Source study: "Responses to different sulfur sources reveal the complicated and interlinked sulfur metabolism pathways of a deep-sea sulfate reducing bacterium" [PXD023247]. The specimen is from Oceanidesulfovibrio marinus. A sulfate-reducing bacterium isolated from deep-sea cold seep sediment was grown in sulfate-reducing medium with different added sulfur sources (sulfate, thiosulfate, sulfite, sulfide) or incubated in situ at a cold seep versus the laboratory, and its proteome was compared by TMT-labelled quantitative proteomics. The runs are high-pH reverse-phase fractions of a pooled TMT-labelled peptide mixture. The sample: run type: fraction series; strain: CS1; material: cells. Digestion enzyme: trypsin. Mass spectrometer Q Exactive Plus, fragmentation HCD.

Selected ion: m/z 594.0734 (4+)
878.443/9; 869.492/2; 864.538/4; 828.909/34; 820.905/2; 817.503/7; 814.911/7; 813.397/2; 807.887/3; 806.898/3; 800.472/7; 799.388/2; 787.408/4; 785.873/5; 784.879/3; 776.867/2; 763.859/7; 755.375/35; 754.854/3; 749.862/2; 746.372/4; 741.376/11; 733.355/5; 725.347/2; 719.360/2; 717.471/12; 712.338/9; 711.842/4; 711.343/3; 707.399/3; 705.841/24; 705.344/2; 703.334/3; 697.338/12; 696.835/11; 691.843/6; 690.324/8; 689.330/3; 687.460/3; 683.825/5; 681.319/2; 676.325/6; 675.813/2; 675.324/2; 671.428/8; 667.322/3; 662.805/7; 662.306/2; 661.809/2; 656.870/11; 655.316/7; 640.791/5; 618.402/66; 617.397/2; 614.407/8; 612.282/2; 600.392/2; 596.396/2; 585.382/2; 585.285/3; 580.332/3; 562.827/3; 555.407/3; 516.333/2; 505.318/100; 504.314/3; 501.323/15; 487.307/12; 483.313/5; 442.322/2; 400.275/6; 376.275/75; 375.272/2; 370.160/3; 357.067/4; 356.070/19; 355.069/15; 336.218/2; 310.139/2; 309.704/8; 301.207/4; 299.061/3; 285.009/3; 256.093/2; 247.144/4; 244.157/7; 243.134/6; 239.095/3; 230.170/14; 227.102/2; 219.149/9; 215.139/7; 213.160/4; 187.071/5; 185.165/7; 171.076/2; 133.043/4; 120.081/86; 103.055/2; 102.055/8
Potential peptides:
#1 [TMT6plex]-AVTLGEC[Carbamidomethyl]TPETVFVLEK[TMT6plex] with a sodium ion in place of a proton (+21.982 Da) (unlocalised) - 90%
Protein match: inorganic diphosphatase (DQK91_20870, A0A6M4XCM7)
Species: Oceanidesulfovibrio marinus
Precursor neutral mass: 2372.264 Da
What each peak is: 505.318 [y2], 120.081 [immonium F], 376.275 [y1], 618.402 [y3], 501.323 [b3], 230.170 [cleaved tag], 717.471 [y4], 487.307 [y2-H2O], 656.870 [y9^2], 219.149 [internal VF-CO], 102.055 [immonium E], 614.407 [b4], 309.704 [y3^2], 671.428 [b5], 244.157 [y2-H2O^2], 800.472 [b6], 215.139 [internal TL], 185.165 [internal VL-CO], 400.275 [b2], 243.134 [internal LE], 187.071 [internal GE], 483.313 [b3-H2O], 247.144 [internal VF], 213.160 [internal VL], 301.207 [b1], 133.043 [immonium C(cam)], 864.538 [y5], 787.408 [y11^2], 707.399 [y10^2], 596.396 [b4-H2O], 600.392 [y3-H2O]